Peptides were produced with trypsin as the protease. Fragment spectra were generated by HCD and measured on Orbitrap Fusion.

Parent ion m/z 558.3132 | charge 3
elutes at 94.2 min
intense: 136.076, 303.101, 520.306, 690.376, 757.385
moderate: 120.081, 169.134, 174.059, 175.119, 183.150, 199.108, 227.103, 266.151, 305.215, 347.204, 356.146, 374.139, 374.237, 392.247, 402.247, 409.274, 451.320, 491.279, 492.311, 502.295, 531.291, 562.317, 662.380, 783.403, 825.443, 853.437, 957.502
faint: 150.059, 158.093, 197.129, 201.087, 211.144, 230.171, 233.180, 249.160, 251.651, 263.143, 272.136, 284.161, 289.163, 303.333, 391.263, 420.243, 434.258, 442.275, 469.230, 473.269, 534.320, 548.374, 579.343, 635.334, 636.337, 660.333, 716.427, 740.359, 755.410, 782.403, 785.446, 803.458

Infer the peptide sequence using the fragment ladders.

A neutral mass of 1671.918 Da follows from the precursor at m/z 558.3132 with charge 3+.

y series, read from the C-terminus, beginning at water plus a proton (19.018):
y1 175.119: +156.101 = R
y2 289.163: +114.044 = N
y3 402.247: +113.084 = L/I
y4 531.291: +129.044 = E
y5 660.333: +129.042 = E
y6 757.385: +97.052 = P
y8 957.502: +200.117 = a gap that fits L/I + S, or T + V (order open)
Interval from the last y ion to the full peptide (MH+): 715.42 = unidentified residues

From the N-terminus, the b series, with one proton (1.007) as its origin:
b1 392.247: +391.240 = S with the terminal +304.21
b2 520.306: +128.059 = Q
b4 716.427: +196.121 = a gap that fits P + V (order open)
b5 803.458: +87.031 = S

Given the precursor mass, the b ion at 803.458 and the y ion at 757.385 break bonds that are 113.09 apart: L/I

The steps fix (tmtpro)-SQ[196.121]SLPEELNR, where a mass stands for residues that they leave open. L = Leu or Ile.

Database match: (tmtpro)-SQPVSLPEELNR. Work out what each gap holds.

196.121 Da is PV, whose residues add up to 196.121.
Calculated mass 1671.912 Da; observed 1671.918 Da.

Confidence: 99%
Peak annotations:
- 158.093: y1-NH3
- 169.134: int PV-CO
- 175.119: y1
- 183.150: int LP-CO
- 197.129: int PV
- 199.108: int PE-CO
- 211.144: int LP
- 227.103: int PE
- 266.151: y4++
- 272.136: y2-NH3
- 284.161: int PVS
- 289.163: y2
- 305.215: cleaved tag
- 356.146: int PEE
- 392.247: b1
- 402.247: y3
- 469.230: int LPEE
- 492.311: a2
- 502.295: b2-H2O
- 520.306: b2
- 531.291: y4
- 660.333: y5
- 716.427: b4
- 740.359: y6-NH3
- 757.385: y6
- 785.446: b5-H2O
- 803.458: b5
- 853.437: y7-NH3
- 957.502: y8